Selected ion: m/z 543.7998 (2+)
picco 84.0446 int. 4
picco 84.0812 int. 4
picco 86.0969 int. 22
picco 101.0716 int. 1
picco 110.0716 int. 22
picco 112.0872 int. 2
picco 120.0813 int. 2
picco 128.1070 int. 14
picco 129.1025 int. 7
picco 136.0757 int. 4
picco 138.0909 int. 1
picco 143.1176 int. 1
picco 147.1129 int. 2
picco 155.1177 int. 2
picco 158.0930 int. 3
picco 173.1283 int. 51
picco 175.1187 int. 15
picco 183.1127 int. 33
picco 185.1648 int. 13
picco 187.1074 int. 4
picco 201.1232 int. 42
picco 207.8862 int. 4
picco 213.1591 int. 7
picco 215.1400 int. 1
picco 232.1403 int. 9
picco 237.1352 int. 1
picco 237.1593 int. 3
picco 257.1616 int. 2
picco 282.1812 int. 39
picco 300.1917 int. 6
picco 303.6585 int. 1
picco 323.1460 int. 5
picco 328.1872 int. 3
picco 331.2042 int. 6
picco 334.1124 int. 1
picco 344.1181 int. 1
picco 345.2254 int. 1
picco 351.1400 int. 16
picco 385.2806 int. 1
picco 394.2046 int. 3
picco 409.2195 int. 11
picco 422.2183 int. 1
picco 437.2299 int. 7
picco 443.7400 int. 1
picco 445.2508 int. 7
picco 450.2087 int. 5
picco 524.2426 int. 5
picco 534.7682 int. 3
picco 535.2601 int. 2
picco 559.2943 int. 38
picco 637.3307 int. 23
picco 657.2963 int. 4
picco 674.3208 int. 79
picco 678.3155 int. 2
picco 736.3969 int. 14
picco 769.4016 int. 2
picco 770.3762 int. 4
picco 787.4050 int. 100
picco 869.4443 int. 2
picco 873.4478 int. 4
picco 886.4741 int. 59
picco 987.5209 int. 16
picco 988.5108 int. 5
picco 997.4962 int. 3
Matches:
1. VTVLDNNVGR (0.99)
Modified residues: none | Formula: C45H79N15O16 | Calculated monoisotopic mass: 1085.5829 Da | Matched intensity: 74% | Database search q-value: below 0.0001 | Observed mass: 1085.585 Da | Stretches of unproven order: N7-V8
Assigned peaks:
imm L/I: 86.10
imm R-NH3: 112.09
y1-NH3: 158.09
a2: 173.13
y1: 175.12
b2-H2O: 183.11
int. VL-CO: 185.16
b2: 201.12
int. VL: 213.16
y2: 232.14
b3-H2O: 282.18
b3: 300.19
int. VLD: 328.19
int. DNN: 344.12
y7++: 394.20
y8++: 443.74
y4: 445.25
y5: 559.29
y6-NH3: 657.30
y6: 674.32
y7-H2O: 769.40
y7-NH3: 770.38
y7: 787.41
y8-NH3: 869.44
y8: 886.47
y9: 987.52

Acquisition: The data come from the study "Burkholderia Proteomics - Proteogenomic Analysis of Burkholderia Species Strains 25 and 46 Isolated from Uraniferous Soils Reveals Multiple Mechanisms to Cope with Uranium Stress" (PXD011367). The sample under study is from Burkholderia sp. H5.7(2011). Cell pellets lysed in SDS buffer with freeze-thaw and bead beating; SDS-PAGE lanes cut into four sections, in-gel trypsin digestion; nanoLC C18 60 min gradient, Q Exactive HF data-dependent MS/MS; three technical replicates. Sample details: strain: SRS-46; genome: SAMN08567954; material: cells; treatment: uranyl nitrate; dose: 1000 µM uranium; time: 1 day; medium: 4 M medium with 0.04% yeast extract. Proteins were digested with trypsin.